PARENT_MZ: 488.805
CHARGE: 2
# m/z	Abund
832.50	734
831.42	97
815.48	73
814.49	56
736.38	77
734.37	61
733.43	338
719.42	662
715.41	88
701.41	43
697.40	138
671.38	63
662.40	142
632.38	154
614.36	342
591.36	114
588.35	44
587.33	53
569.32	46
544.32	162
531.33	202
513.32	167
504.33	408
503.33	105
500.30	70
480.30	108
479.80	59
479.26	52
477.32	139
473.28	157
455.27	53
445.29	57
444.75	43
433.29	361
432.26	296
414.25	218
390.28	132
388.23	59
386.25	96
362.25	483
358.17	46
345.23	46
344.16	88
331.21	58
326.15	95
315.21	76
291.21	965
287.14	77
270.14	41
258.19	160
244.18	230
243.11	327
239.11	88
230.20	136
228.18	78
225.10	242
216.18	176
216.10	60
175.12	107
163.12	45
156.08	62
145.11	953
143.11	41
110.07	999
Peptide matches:
  (itraq4)-VAANSVK(itraq4) (very strong)
Modified residues: an iTRAQ 4-plex tag on the N-terminus and an iTRAQ 4-plex tag on K7 | Matched intensity: 32% | Bond coverage: 6 of 6 | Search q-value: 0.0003 | Protein match: Myb-binding protein 1A (Mybbp1a, Q7TPV4) | Measured neutral mass: 975.595 Da | Stretches of unproven order: none
Peak annotations: whole tag 145.11 | a1 216.18 | b1 244.18 | y1 291.21 | b2 315.21 | int. AANS 344.16 | b3 386.25 | y2 390.28 | y3 477.32 | precursor-H2O²⁺ 479.80 | precursor-NH3²⁺ 480.30 | b4 500.30 | b5-H2O 569.32 | b5 587.33 | y4 591.36 | y5 662.40 | y6 733.43

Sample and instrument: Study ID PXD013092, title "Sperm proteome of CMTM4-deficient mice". Derived from Mus musculus. The sample: material: sperm; itraq mix: Cmtm4 knockout and wild type. Protease for the digest: trypsin. Spectrometer: Q Exactive.